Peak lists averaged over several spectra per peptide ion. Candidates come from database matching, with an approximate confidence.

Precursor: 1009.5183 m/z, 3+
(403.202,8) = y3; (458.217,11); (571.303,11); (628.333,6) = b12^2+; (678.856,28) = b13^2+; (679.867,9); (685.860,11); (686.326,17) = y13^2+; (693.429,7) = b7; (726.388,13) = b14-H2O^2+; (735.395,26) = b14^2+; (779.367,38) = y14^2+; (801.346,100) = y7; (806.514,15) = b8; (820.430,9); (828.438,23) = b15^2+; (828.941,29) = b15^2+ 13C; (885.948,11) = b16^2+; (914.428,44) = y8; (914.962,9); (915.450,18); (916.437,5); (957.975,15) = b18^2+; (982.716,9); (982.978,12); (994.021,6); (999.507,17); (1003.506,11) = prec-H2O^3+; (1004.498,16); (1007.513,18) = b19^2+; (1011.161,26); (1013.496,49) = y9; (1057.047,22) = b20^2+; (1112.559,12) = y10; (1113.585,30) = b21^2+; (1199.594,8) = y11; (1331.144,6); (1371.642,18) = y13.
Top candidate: LVRPGGLIGYDNTLWN(+0.98)GSVVLPDDAPMR
Match confidence: 99%
Calculated monoisotopic mass: 3025.5331 Da; Protein match: Caffeoyl-CoA O-methyltransferase 2 (CCOAOMT2, Q9XGD5); Residues: 196-223; Taxon: Zea mays

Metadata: Taxon: Zea mays. MS2 fragmentation method: CID.